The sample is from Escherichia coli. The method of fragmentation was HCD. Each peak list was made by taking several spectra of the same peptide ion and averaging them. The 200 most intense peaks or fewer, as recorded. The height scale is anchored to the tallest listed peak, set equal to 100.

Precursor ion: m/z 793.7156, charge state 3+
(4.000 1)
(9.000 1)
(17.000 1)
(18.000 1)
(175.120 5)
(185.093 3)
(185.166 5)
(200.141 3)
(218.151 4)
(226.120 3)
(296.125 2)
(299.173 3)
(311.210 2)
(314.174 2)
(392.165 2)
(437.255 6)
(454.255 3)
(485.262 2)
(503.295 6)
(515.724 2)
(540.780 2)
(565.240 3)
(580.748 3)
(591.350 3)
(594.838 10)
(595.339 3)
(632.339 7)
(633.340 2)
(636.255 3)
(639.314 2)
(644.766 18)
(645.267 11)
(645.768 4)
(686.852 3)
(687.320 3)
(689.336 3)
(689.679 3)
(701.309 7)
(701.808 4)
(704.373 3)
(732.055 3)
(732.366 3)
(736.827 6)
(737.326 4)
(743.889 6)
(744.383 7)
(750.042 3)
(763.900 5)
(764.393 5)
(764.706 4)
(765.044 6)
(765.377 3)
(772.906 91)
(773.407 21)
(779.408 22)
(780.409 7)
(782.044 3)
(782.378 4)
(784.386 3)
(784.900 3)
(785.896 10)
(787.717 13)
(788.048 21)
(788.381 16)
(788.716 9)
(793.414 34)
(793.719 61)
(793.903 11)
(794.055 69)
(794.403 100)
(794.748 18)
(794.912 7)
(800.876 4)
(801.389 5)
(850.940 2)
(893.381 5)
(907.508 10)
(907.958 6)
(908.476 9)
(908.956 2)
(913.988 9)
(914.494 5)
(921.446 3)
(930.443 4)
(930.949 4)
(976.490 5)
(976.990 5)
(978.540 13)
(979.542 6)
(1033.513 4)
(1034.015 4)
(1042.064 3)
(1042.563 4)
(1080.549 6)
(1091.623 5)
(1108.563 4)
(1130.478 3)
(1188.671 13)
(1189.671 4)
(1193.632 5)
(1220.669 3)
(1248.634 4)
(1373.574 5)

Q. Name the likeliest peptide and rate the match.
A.
#1 SPENHNVDHEEIAKFEAVASR - 0.99

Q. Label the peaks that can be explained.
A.
  175.120 y1
  503.295 y5
  632.339 y6
  779.408 y7
  907.508 y8
  454.255 y8²⁺
  978.540 y9
  1091.623 y10
  1220.669 y11
  743.889 y13²⁺
  850.940 y15²⁺
  907.958 y16²⁺
  976.490 y17²⁺
  1033.513 y18²⁺
  689.336 y18³⁺
  732.366 y19³⁺
  764.706 y20³⁺
  185.093 b2
  565.240 b5
  893.381 b8
  515.724 b9²⁺
  644.766 b11²⁺
  701.309 b12²⁺
  736.827 b13²⁺
  800.876 b14²⁺
  296.125 b3-H2O
  636.255 b11-NH3²⁺
  787.717 prec-H2O³⁺
  788.048 prec-NH3³⁺
  793.719 prec³⁺
  200.141 int. AK
  314.174 int. EIA
  633.340 y6 13C
  645.267 b11²⁺ 13C
  645.768 b11²⁺ 13C2
  689.679 y18³⁺ 13C
  701.808 b12²⁺ 13C
  737.326 b13²⁺ 13C
  744.383 y13²⁺ 13C
  765.044 y20³⁺ 13C
  765.377 y20³⁺ 13C2
  780.409 y7 13C
  788.381 prec-NH3³⁺ 13C
  788.716 prec-NH3³⁺ 13C2
  794.055 prec³⁺ 13C
  801.389 b14²⁺ 13C
  976.990 y17²⁺ 13C
  979.542 y9 13C
  1034.015 y18²⁺ 13C